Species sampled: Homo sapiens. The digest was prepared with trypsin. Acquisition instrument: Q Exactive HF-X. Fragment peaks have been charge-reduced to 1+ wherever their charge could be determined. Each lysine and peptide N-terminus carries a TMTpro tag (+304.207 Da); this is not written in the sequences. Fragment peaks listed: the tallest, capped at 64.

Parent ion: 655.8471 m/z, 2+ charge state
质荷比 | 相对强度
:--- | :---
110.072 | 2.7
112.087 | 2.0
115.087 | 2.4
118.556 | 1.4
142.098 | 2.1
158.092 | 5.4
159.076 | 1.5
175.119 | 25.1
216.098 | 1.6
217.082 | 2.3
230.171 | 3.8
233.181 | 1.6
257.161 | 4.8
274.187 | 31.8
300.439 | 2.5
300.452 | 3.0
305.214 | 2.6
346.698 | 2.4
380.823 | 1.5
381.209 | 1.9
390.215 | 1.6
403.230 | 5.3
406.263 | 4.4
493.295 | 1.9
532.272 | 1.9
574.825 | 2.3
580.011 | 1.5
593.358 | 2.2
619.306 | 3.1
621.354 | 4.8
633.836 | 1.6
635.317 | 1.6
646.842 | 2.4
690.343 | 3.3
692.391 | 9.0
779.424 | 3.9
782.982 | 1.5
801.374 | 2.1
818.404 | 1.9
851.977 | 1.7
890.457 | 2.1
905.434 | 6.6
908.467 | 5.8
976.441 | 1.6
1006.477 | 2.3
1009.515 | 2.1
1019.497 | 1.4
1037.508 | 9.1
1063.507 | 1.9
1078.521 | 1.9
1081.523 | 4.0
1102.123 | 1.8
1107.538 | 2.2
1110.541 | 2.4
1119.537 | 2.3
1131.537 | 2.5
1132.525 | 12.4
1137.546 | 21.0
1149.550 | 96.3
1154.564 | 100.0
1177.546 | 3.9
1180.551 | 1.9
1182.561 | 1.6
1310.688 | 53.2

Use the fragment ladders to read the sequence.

The uncharged mass of the precursor at m/z 655.8471 (2+) is 1309.680 Da.

Start at 19.018 (water plus a proton) and follow the y series from the C-terminus:
y1 175.119: +156.101 = R
y2 274.187: +99.068 = V
y3 403.230: +129.043 = E
y4 532.272: +129.042 = E
y5 619.306: +87.034 = S
y6 690.343: +71.037 = A
y7 818.404: +128.061 = Q
y8 905.434: +87.030 = S
Intact peptide (MH+) less the final y ion: 405.25 = T with the terminal +304.21

The b series goes from the N-terminus, and its starting value is a proton (1.007):
b1 406.263: +405.256 = T with the terminal +304.21
b2 493.295: +87.032 = S
b3 621.354: +128.059 = Q
b4 692.391: +71.037 = A
b5 779.424: +87.033 = S
b6 908.467: +129.043 = E
b7 1037.508: +129.041 = E
Taking water and the last b ion from MH+ leaves 255.17 = a gap that may be R + V (this step gives no order)

The peptide TSQASEEVR is the match, with a theoretical mass of 1309.680 Da.

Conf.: 99%
What each peak is: 1310.69 precursor | 274.19 y2 | 175.12 y1 | 1037.51 b7 | 692.39 b4 | 905.43 y8 | 908.47 b6 | 158.09 y1-NH3 | 403.23 y3 | 257.16 y2-NH3 | 621.35 b3 | 406.26 b1 | 779.42 b5 | 690.34 y6 | 619.31 y5 | 305.21 whole tag | 646.84 precursor-H2O^2+ | 593.36 a3 | 801.37 y7-NH3 | 890.46 b6-H2O | 1009.52 a7 | 112.09 immonium R-NH3 | 493.30 b2 | 532.27 y4 | 818.40 y7 | 1019.50 b7-H2O